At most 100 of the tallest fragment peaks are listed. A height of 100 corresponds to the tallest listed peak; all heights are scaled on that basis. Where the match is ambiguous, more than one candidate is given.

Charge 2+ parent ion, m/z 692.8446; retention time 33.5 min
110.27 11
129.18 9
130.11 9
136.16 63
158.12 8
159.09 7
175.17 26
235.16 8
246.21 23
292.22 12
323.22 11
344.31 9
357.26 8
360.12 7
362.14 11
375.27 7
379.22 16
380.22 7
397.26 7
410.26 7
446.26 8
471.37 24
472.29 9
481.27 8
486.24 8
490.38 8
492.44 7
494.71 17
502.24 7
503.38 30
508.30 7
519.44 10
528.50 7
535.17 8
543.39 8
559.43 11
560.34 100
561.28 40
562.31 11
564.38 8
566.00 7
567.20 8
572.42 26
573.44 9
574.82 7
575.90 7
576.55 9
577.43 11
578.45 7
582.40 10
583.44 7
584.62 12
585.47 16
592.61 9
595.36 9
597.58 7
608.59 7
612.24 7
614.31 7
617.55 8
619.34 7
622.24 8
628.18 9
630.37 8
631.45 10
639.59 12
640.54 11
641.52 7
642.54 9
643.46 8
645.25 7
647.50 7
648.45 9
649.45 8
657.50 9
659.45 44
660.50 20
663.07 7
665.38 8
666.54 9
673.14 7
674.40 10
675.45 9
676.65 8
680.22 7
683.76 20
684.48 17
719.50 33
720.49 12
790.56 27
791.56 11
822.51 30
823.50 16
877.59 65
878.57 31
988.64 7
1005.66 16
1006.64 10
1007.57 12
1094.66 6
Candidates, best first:
- ESYQSAFTPAKR, 99%
Modifications: none | Formula: C61H93N17O20 | Calculated mass: 1383.6783 Da | Error: -2.6 ppm | Bond coverage: 7 of 11 | Protein match: E3 ubiquitin-protein ligase RNF220 (RNF220, Q5VTB9) | Residues: 130-141 | Observed mass: 1383.675 Da
Ion assignments: 175.17 [y1]; 471.37 [y4]; 572.42 [y5]; 719.50 [y6]; 790.56 [y7]; 877.59 [y8]; 1005.66 [y9]; 503.38 [y9^2]; 380.22 [b3]; 508.30 [b4]; 595.36 [b5]; 158.12 [y1-NH3]; 357.26 [y3-NH3]; 988.64 [y9-NH3]; 362.14 [b3-H2O]; 136.16 [Imm-Y]; 472.29 [y4 isotope]; 573.44 [y5 isotope]; 720.49 [y6 isotope]; 791.56 [y7 isotope]; 878.57 [y8 isotope]; 1006.64 [y9 isotope]

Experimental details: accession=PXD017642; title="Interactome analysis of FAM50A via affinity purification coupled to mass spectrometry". The sample is from Homo sapiens. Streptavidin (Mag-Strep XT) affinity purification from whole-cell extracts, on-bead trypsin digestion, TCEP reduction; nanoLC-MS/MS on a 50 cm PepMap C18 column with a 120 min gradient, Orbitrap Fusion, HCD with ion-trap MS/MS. The sample: strain: HEK-293T/17; material: cells, whole-cell extract; extract: streptavidin affinity purification, on-bead tryptic digest. Proteins were cut into peptides with trypsin. Mass spectrometer: Orbitrap Fusion. Fragmentation method: HCD. Fragments were measured at unit resolution, so match them within 0.5 m/z.